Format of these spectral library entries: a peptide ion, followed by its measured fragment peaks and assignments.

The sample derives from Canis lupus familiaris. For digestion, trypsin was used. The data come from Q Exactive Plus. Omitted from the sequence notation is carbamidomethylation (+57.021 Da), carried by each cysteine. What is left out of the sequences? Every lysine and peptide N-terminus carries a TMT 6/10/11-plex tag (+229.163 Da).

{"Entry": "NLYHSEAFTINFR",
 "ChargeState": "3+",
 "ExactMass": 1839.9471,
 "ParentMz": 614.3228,
 "mz": [102.0552,110.0715,112.0872,115.0868,119.0488,120.0809,133.0431,136.0756,156.1233,158.0923,173.1494,175.1188,179.0923,186.1527,187.1436,189.0851,190.0961,191.1178,207.0874,215.1391,217.0814,219.1129,225.0985,230.1700,234.1239,248.1803,249.1232,262.1190,288.1182,301.1294,302.1501,305.1609,316.2183,320.1612,322.1871,329.1822,344.2130,357.2184,365.2155,376.2752,379.2129,399.7262,402.1767,408.7309,413.7232,419.2040,422.7289,429.3016,436.2316,456.2986,457.2966,464.2476,473.2528,473.3282,478.2452,487.2500,505.3170,513.7628,522.7681,549.3154,564.0002,592.3654,602.2988,603.3126,608.3191,619.3602,620.3598,637.8191,640.0392,642.3768,644.3690,650.3604,693.9053,757.4196,797.4304,868.4665,979.5090,997.5078,1066.5176,1084.5411,1221.6152],
 "rel": [2,100,2,1,1,14,2,19,1,3,2,9,2,1,2,1,2,1,1,1,4,1,2,9,2,8,1,1,3,1,1,3,1,1,2,1,15,1,4,5,11,2,2,3,8,3,8,8,3,2,27,4,2,2,7,6,2,3,6,4,2,6,1,1,4,1,34,2,2,1,1,9,1,2,8,10,2,6,2,11,1],
 "ion": ["imm. E","imm. H","imm. R-NH3","","","imm. F","","imm. Y","","y1-NH3","","y1","","","internal-TI-CO","internal-SE-CO","","internal-AF-CO","internal-HS-H2O","internal-TI","internal-SE","internal-AF","internal-HS","tag ion","internal-NF-CO","","internal-FT","internal-NF","internal-SEA","internal-YH","internal-AFT-H2O","y2-NH3","a1","internal-AFT","y2","internal-TIN","b1","","","","b4 2+","","","","b5-H2O 2+","y3-NH3","b5 2+","a2","y3","","b2","","","","b6-H2O 2+","b6 2+","","b7-H2O 2+","b7 2+","y4","","a3","y10-H2O 2+","","prec-H2O 3+","","b3","b9-H2O 2+","","","","y5","","b4","y6","y7","","y8","","y9",""]}
Match confidence: confident

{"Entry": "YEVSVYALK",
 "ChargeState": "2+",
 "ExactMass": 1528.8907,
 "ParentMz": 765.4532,
 "mz": [101.0715,102.0555,110.0717,115.0870,116.0716,119.0496,120.0810,133.0435,136.0757,138.0554,155.0816,155.1268,158.0927,159.0919,171.0766,173.1494,175.1190,176.1602,183.1138,183.1495,185.0928,186.1528,188.1037,188.1596,197.1294,198.0877,201.1242,212.1041,213.0878,216.0975,222.1580,226.1197,229.1687,230.1702,235.1065,248.1806,263.1404,267.1476,269.1257,273.2138,278.1147,284.1265,313.2447,315.2616,319.1747,329.2422,330.2728,359.2131,365.2390,368.1601,375.2752,376.2757,393.2327,401.2663,447.3160,460.2800,473.3313,475.3454,489.3585,494.2793,504.3370,505.3233,522.2751,531.3212,544.3665,560.4019,593.3545,621.3450,659.3854,690.3704,702.4063,708.3760,723.4610,732.4009,733.4305,733.9200,755.9236,756.4370,773.4236,779.4528,789.4395,807.4498,822.5310,829.3494,909.5549,910.5695,914.5572,970.5103,1002.4816,1008.6306,1029.4342,1041.5454,1137.6816,1143.6227,1154.6377,1300.7404,1372.7544,1373.7416,1374.7814,1375.7913],
 "rel": [7,7,25,3,2,3,36,5,32,3,2,3,3,7,2,11,13,3,3,3,2,9,2,2,3,3,5,3,3,3,2,4,4,100,2,38,3,6,4,3,3,2,3,3,3,3,2,3,7,4,2,51,10,3,4,3,14,4,13,5,3,3,19,2,4,10,4,11,4,3,3,14,12,2,2,10,2,4,3,3,4,8,4,2,7,3,2,9,3,5,4,7,4,2,4,2,3,5,8,14],
 "ion": ["","imm. E","","","","","","","imm. Y","","","","","","","","","","","","","","","","","","","","","","","","","tag ion","","","","","","","","","","","","","","","a1","","","y1","b1","","","","","","y2","a2","","","b2","","","y3","a3","b3","","b4-H2O","","b4","y4","","","","","prec-H2O 2+","","a5","b5-H2O","b5","y5","","y6","","","b6","","y7","","b7","y8","","b8","","","","",""]}
Match confidence: confident

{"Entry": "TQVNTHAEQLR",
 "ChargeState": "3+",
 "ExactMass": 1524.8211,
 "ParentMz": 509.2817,
 "mz": [101.0713,102.0554,110.0715,111.0556,112.0871,115.0872,116.0163,116.0709,133.0431,136.0753,136.0853,138.0552,144.0654,158.0922,167.0924,169.1329,171.1487,173.1497,175.1188,176.1608,181.0601,181.1084,192.5268,193.1077,198.0877,209.1026,211.1181,216.0981,216.1435,221.1019,222.0869,229.1678,230.1122,230.1450,230.1699,231.1450,239.1137,248.1800,257.1655,271.1739,287.1923,294.2215,301.2072,303.2226,314.1863,329.1452,331.2182,337.6602,348.2446,358.2255,376.2765,377.2045,394.6742,396.8818,411.2287,415.2518,416.2609,418.7227,424.2329,427.7274,431.2834,432.7447,433.2420,441.2666,441.7534,442.2443,455.2990,455.7528,458.2729,459.2751,463.3147,491.2700,494.7760,503.2756,504.3341,505.3232,530.3479,539.2583,545.3019,555.7877,558.3427,576.3614,580.9040,616.3415,626.3217,626.9734,644.3857,672.3864,685.3801,703.4424,711.4264,729.4161,745.4388,753.3997,755.4125,756.4038,773.4352,854.4401,945.2631,968.4814],
 "rel": [7,3,100,3,6,3,3,3,4,5,2,2,2,8,2,2,4,4,27,2,2,2,2,3,2,4,2,2,2,2,2,2,2,3,41,2,3,24,4,4,3,2,3,2,4,4,7,2,4,2,11,13,2,2,3,2,6,2,2,2,4,3,4,3,6,2,2,3,3,31,2,3,8,5,3,2,5,3,15,4,15,2,9,43,3,8,4,20,3,3,3,3,5,13,5,3,12,4,2,3],
 "ion": ["imm. Q","imm. E","imm. H","","imm. R-NH3","","","","","","","","","y1-NH3","","","","","y1","","","internal-HA-CO","","","internal-NT-H2O","internal-HA","internal-TH-CO","internal-NT","","internal-TH-H2O","","","","","tag ion","","internal-TH","","","y2-NH3","","","","a1","","internal-AEQ","b1","","","","","y6 2+","","","","","y3","y7-H2O 2+","","y7 2+","a2","","","b2-H2O","","b2-NH3","","b6 2+","","b2","","b7 2+","","prec-H2O 3+","","","a3","","y4","b8 2+","b3","","","y5","","","","b4","","","","","a5","y6","","b5-NH3","b5","y7","","y8"]}
Match confidence: confident

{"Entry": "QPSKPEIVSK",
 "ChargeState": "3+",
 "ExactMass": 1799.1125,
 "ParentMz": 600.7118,
 "mz": [101.0713,102.0555,110.0717,112.0874,113.1159,115.0872,120.0812,133.0431,136.0758,155.1260,156.0768,156.1233,158.0925,169.1340,173.1498,175.1189,175.1564,186.1525,188.1597,201.1234,217.0818,226.1183,227.1020,229.1671,230.1703,235.1194,247.1974,248.1806,253.1309,273.2106,290.1449,301.2080,312.6795,313.2437,329.2361,330.2349,330.2704,358.2281,376.2048,376.2760,376.7086,377.2084,416.2538,436.2921,447.3190,449.6910,450.2861,451.7899,463.3099,464.3073,473.3300,475.3453,486.2856,487.2993,505.3179,513.3394,513.8586,514.3627,519.2885,534.3457,539.3391,542.3509,549.3424,562.3806,563.3392,569.8304,572.3605,576.3451,584.8046,587.3257,594.6657,595.3728,624.3510,663.9064,669.4225,673.4243,675.4538,677.8447,721.4514,721.9531,748.7883,752.4139,773.4136,775.9130,776.4187,785.9766,821.4800,822.0047,822.5065,823.0068,823.5114,824.4706,901.5559,1041.5792,1043.5598,1044.5726,1045.5742,1046.6027,1286.7795,1288.7800],
 "rel": [7,5,41,3,3,2,6,7,8,5,4,5,4,3,12,21,5,9,5,2,2,3,3,4,100,3,4,61,4,3,4,2,3,4,2,13,3,24,3,22,5,7,3,5,3,2,9,3,9,3,5,3,3,2,2,2,3,4,7,4,2,2,2,5,8,8,4,2,2,3,4,3,3,2,4,3,2,4,3,24,2,2,3,3,4,3,6,11,14,16,19,3,13,3,2,6,6,2,3,4],
 "ion": ["imm. Q","imm. E","","","","","","","","","","","","","","","","","","","","","","","tag ion","","","","","","","","","","","a1","","b1","","y1","","","","","","","b4 2+","","y2","","","","","","","","","","","","","","","y3","b6 2+","","","","","","","","","","b8 2+","y8 2+","y4","","","y9 2+","","","","","","","","","","","","","y6","","","","","","",""]}
Match confidence: confident